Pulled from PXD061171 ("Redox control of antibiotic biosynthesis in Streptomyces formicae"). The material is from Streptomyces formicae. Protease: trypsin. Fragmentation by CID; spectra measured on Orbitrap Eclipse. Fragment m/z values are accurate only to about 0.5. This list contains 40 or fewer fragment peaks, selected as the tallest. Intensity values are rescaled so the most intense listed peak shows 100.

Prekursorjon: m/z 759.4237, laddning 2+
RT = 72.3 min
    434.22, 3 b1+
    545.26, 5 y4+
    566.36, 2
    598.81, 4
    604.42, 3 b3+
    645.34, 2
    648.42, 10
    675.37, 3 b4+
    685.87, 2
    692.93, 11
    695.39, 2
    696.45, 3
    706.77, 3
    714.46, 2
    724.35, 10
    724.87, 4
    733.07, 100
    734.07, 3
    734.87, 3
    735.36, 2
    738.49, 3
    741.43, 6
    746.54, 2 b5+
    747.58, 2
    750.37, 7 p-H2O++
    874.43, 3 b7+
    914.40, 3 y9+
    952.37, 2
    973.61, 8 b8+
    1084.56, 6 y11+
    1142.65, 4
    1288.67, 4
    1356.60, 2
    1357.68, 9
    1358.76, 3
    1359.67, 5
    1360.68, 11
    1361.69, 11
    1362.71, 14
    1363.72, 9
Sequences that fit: {"[TMTpro]-EGLAAAGVPWSR": "strong, 90%"}
Theoretical neutral mass: 1516.8323 Da
Precursor mass error: +0.4 ppm
Share of listed intensity explained: 15%
Taxon: Streptomyces formicae
Observed mass: 1516.833 Da
Stretches of unproven order: G2-L3, A6-G7, P9-R12